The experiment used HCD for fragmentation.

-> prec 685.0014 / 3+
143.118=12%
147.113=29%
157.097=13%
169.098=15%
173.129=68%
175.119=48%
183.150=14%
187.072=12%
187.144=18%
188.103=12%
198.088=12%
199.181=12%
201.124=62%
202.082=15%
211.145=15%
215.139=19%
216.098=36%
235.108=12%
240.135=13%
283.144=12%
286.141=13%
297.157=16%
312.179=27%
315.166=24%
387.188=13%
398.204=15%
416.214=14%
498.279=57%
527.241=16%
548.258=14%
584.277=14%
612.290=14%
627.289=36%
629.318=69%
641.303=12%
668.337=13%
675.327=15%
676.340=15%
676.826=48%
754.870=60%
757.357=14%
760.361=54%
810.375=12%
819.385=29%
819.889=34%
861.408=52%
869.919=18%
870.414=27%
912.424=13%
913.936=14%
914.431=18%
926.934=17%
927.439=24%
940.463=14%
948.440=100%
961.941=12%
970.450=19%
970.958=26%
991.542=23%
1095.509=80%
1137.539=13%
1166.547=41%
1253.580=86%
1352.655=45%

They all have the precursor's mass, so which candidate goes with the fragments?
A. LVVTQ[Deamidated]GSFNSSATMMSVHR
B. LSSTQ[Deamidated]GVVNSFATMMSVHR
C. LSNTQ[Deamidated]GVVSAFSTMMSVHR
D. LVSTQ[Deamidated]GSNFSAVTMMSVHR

C
The matched b and y ions number 8 for A, 11 for B, 22 for C and 8 for D.

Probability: 99%
Ions assigned: y8 at 948.440; y11 at 1253.580; y9 at 1095.509; y5 at 629.318; a2 at 173.129; b2 at 201.124; y14(2+) at 754.870; y4 at 498.279; y6 at 760.361; y7 at 861.408; y1 at 175.119; y12(2+) at 676.826; y12 at 1352.655; y10 at 1166.547; y11(2+) at 627.289; internal NT at 216.098; y15(2+) M+1 at 819.889; y15(2+) at 819.385; b9-NH3 at 870.414; y2 at 312.179; y18(2+) M+1 at 970.958; y17(2+) M+1 at 927.439; b3 at 315.166; y18(2+) at 970.450; y16(2+) at 869.919; y17(2+) at 926.934; b5-H2O at 527.241; b3-H2O at 297.157; b4-H2O at 398.204; internal SN at 202.082; y9(2+) at 548.258; b4 at 416.214; y5-NH3 at 612.290; internal Q[Deamidated]GV at 286.141; internal TQ[Deamidated]GV at 387.188; internal GV at 157.097; internal Q[Deamidated]G at 187.072; internal NT-CO at 188.103; internal FS at 235.108; internal NT-H2O at 198.088; y18-NH3(2+) at 961.941